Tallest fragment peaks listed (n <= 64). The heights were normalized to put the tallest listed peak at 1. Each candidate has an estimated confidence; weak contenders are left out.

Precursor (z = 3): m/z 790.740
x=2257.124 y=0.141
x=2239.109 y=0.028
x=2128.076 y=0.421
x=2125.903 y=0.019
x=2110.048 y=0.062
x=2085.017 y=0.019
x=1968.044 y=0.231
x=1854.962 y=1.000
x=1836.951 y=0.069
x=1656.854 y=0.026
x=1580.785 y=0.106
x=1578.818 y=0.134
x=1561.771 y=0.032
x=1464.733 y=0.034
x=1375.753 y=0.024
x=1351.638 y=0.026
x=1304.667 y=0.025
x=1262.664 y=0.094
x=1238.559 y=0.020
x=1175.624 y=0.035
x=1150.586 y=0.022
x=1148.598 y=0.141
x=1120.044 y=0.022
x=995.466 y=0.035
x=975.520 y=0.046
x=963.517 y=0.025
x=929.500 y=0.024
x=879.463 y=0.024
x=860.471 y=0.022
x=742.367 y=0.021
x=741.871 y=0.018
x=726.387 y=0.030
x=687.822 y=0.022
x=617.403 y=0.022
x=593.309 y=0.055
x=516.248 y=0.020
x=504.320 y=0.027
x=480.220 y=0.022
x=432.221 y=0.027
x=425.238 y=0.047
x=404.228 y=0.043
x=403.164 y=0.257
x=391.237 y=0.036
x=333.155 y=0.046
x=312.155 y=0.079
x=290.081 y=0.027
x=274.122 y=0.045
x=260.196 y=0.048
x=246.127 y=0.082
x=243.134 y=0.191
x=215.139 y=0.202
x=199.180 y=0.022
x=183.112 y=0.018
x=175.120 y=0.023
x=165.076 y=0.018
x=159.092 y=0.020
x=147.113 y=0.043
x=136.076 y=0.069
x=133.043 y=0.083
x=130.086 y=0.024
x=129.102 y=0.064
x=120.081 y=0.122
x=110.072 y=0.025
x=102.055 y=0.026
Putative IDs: {"IEC[Carbamidomethyl]LPTSGHLSSLDQDLLMLK": 0.99}
PTMs: carbamidomethylation on C3 | Bonds covered: 15 of 20 | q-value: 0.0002 | From protein: Oxysterol-binding protein-related protein 11 (OSBPL11, Q9BXB4) | Observed mass: 2369.198 Da | Order taken from the database: S7-H9, S12-L13, D14-D16
Fragment ions:
- imm. E, 102.055
- imm. H, 110.072
- y1-H2O+, 129.102
- y1-NH3+, 130.086
- imm. C(cam), 133.043
- y1+, 147.113
- a2+, 215.139
- b2+, 243.134
- internal C[Carbamidomethyl]L-CO, 246.127
- y2+, 260.196
- internal C[Carbamidomethyl]L, 274.122
- internal EC[Carbamidomethyl], 290.081
- y3+, 391.237
- b3+, 403.164
- internal PTSGH, 480.220
- y4+, 504.320
- b4+, 516.248
- y5+, 617.403
- y16++, 879.463
- y8+, 975.520
- b9+, 995.466
- y10+, 1175.624
- y11+, 1262.664
- y12+, 1375.753
- y15+, 1656.854
- y17-H2O+, 1836.951
- y17+, 1854.962
- y18+, 1968.044
- y19-H2O+, 2110.048
- y19+, 2128.076
- y20-H2O+, 2239.109
- y20+, 2257.124

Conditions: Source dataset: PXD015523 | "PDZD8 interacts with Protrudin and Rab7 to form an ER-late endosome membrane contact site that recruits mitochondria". Sampled organism(s): Homo sapiens. Digestion protease: trypsin. Spectra were acquired on Q Exactive Plus. Note that fragments of known charge are reported as if singly charged.